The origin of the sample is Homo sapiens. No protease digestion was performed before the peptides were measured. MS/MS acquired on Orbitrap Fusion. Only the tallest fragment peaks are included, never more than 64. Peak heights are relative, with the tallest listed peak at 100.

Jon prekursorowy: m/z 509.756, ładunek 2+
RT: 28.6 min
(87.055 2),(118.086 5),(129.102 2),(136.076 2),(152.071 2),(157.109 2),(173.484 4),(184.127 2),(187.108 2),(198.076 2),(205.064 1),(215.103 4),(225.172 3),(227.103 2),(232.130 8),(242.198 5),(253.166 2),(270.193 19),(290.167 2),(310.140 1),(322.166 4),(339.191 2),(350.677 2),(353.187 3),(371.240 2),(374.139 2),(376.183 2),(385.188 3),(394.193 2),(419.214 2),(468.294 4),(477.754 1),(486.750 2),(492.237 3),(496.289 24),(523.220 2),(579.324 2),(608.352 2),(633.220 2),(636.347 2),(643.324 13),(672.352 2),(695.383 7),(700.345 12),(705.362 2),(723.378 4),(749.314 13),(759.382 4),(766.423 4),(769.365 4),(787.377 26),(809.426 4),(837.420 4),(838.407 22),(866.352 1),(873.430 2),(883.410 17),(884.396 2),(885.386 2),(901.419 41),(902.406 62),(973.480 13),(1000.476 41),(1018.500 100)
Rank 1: RLPEM[+15.9949]GSNV - very high
Modified residues: oxidation on M5; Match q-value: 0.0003; Protein match: Transformation/transcription domain-associated protein (TRRAP, Q9Y4A5); Organism: Homo sapiens; Neutral mass: 1017.497 Da; Order not fixed by the main ion series: R1-L2, P3-E4
What each peak is:
(87.055 2) "immonium N",(118.086 5) "y1",(129.102 2) "?",(136.076 2) "?",(152.071 2) "?",(157.109 2) "?",(173.484 4) "?",(184.127 2) "?",(187.108 2) "?",(198.076 2) "?",(205.064 1) "?",(215.103 4) "y2-NH3",(225.172 3) "?",(227.103 2) "?",(232.130 8) "y2",(242.198 5) "a2",(253.166 2) "b2-NH3",(270.193 19) "b2",(290.167 2) "?",(310.140 1) "?",(322.166 4) "b5(2+)",(339.191 2) "?",(350.677 2) "b6(2+)",(353.187 3) "?",(371.240 2) "?",(374.139 2) "internal PEM[+15.9949]",(376.183 2) "y4",(385.188 3) "b7-H2O(2+)",(394.193 2) "b7(2+)",(419.214 2) "?",(468.294 4) "a4",(477.754 1) "prec-CH4SO(2+)",(486.750 2) "?",(492.237 3) "?",(496.289 24) "b4",(523.220 2) "y5",(579.324 2) "b5-CH4SO",(608.352 2) "?",(633.220 2) "?",(636.347 2) "b6-CH4SO",(643.324 13) "b5",(672.352 2) "a6",(695.383 7) "?",(700.345 12) "b6",(705.362 2) "?",(723.378 4) "b7-CH4SO",(749.314 13) "y7",(759.382 4) "a7",(766.423 4) "?",(769.365 4) "b7-H2O",(787.377 26) "b7",(809.426 4) "?",(837.420 4) "b8-CH4SO",(838.407 22) "?",(866.352 1) "?",(873.430 2) "a8",(883.410 17) "b8-H2O",(884.396 2) "b8-NH3",(885.386 2) "?",(901.419 41) "b8",(902.406 62) "?",(973.480 13) "?",(1000.476 41) "?",(1018.500 100) "prec"